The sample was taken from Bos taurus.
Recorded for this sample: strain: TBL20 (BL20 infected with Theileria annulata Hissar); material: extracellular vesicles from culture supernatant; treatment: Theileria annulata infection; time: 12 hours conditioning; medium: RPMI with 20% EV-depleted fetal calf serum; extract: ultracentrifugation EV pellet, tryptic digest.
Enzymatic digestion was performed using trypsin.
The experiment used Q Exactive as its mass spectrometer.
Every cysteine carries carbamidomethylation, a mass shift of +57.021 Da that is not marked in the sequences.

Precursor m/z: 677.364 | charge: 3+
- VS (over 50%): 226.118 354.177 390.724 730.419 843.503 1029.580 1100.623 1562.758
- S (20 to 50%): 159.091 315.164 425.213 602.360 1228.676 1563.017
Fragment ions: imm. W (159.091); b3-H2O (226.118); b4 (315.164); int(PQQ) (354.177); int(PQQA) (425.213); y5 (602.360); y6 (730.419); y7 (843.503); y8 (1029.580); y9 (1100.623); y10 (1228.676)
Hits:
* GSVAYVPQQAWIQNISLR - 0.90
Matched intensity: 79% | Bond coverage: 7 of 17 | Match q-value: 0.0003 | Stretches of unproven order: G1-A4, Y5-Q8, N14-R18